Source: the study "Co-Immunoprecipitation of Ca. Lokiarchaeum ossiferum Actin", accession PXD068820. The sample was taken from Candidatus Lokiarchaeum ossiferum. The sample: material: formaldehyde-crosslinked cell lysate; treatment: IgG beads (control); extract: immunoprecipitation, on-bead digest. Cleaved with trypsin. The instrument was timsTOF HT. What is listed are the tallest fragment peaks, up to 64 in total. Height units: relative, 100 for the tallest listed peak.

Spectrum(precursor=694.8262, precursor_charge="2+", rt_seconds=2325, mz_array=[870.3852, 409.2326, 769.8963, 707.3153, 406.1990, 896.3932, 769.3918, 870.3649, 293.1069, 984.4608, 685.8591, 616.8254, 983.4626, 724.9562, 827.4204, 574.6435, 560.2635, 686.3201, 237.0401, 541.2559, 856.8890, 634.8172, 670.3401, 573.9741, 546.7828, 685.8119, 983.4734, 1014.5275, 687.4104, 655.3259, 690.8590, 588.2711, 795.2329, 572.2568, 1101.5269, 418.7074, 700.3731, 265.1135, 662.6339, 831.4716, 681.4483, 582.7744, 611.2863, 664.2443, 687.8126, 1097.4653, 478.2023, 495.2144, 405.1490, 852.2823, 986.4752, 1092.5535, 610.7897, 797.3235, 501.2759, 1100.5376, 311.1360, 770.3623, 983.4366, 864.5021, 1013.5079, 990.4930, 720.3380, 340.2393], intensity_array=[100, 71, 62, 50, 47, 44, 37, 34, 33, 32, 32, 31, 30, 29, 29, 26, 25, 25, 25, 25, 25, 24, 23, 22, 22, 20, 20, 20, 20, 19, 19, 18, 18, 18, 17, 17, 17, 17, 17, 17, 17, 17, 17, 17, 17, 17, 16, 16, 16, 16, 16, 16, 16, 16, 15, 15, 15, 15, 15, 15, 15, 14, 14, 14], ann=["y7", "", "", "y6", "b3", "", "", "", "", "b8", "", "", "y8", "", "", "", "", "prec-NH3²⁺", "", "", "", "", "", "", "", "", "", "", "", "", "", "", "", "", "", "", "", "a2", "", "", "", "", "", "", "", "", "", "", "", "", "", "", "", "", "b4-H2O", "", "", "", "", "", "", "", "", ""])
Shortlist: {"EYIIYNGMTER": "90%"}
Formula: C61H93N15O20S
Calculated monoisotopic mass: 1387.6442 Da
Precursor mass error: -4.6 ppm
Explained intensity: 20%
Backbone bonds with an ion: 4 of 10
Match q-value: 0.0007
Protein match: THIF-type NAD/FAD binding fold domain-containing protein (NEF87_002995, A0ABY6HT67)
Location: 297-307